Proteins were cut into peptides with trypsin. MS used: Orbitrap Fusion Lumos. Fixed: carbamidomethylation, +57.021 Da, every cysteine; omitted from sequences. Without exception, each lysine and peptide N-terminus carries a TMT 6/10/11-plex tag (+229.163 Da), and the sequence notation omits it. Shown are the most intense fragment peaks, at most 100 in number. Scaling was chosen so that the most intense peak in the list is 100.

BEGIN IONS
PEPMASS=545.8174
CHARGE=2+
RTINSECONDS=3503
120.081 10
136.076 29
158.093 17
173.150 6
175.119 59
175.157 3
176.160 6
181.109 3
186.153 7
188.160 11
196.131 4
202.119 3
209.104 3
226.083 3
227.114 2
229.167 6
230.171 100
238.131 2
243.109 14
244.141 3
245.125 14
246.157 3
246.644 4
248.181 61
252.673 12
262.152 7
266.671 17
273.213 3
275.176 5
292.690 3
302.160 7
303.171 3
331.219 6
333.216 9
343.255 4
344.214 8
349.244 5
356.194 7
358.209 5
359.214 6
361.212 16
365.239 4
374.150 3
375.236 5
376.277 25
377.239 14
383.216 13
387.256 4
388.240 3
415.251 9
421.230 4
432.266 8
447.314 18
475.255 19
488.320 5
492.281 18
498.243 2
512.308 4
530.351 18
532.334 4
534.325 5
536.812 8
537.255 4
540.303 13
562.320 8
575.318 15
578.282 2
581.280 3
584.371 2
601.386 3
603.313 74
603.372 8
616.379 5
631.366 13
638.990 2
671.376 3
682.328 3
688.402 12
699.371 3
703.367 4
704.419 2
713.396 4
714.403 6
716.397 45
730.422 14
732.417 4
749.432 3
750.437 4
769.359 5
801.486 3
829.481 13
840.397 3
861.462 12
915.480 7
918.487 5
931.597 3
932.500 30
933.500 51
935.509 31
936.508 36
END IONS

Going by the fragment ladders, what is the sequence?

Given a precursor m/z of 545.8174 and a charge of 2+, the neutral mass equals 1089.620 Da.

Start at 19.018 (water plus a proton) and follow the y series from the C-terminus:
y1 175.119: +156.101 = R
y2 262.152: +87.033 = S
y3 375.236: +113.084 = L/I
y4 488.320: +113.084 = L/I
y5 616.379: +128.059 = Q
y6 730.422: +114.043 = N
Beyond the last y ion, up to the whole peptide (MH+): 360.21 = M with the terminal +229.16

The b-ion series, read from the N-terminus, with a start of 1.007 (one proton):
b1 361.212: +360.205 = M with the terminal +229.16
b2 475.255: +114.043 = N
b3 603.313: +128.058 = Q
b4 716.397: +113.084 = L/I
b5 829.481: +113.084 = L/I
What remains between the final b ion and the whole peptide (MH+, less water)? 243.14 = a gap (could be R + S, in either order)

The spectrum is assigned to MNQLLSR, calculated mass 1089.617 Da. Note that the steps do not separate L from I.

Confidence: 0.99
Fragment matches: y1 175.119, y2 262.152, y3 375.236, y4 488.320, y5 616.379, y6 730.422, b1 361.212, b2 475.255, b3 603.313, b4 716.397, b5 829.481, y1-17 158.093, y2-18 244.141, y2-17 245.125, y3-17 358.209, y6-17 713.396, b4-17 699.371, a1 333.216, a3 575.318, a4 688.402, a5 801.486, p-18(2+) 536.812, internal NQL 356.194, tag ion 230.171